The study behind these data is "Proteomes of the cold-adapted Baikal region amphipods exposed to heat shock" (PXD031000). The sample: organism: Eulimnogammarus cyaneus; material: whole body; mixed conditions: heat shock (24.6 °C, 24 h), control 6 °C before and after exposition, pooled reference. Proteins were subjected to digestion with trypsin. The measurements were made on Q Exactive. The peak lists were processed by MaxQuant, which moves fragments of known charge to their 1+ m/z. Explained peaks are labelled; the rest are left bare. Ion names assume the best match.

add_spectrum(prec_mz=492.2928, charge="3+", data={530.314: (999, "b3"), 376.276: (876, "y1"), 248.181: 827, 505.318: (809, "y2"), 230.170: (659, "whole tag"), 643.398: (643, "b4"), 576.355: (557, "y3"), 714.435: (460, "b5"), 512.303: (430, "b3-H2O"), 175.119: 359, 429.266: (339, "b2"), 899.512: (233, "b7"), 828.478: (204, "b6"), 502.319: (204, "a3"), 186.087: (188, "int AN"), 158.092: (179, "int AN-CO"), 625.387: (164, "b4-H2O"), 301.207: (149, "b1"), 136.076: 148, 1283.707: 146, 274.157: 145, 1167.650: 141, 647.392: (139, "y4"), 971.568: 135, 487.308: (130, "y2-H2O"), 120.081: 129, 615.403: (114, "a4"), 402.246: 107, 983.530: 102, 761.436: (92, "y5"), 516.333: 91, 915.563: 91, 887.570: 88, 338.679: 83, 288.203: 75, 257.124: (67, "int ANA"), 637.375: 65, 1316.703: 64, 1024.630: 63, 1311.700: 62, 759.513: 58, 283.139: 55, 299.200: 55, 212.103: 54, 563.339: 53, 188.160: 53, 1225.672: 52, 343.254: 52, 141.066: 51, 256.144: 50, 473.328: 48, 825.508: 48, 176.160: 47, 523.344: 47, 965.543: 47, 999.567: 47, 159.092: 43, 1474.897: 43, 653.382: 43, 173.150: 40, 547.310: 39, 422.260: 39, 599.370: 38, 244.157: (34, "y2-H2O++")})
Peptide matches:
* [TMT6plex]-AQTLANAAEK[TMT6plex] | 99%
Calculated monoisotopic mass: 1473.8557 Da
Precursor error: +0.6 ppm
Explained intensity: 66%
Backbone bonds with an ion: 9 of 9
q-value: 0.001
Measured neutral mass: 1473.857 Da
Order not fixed by the main ion series: none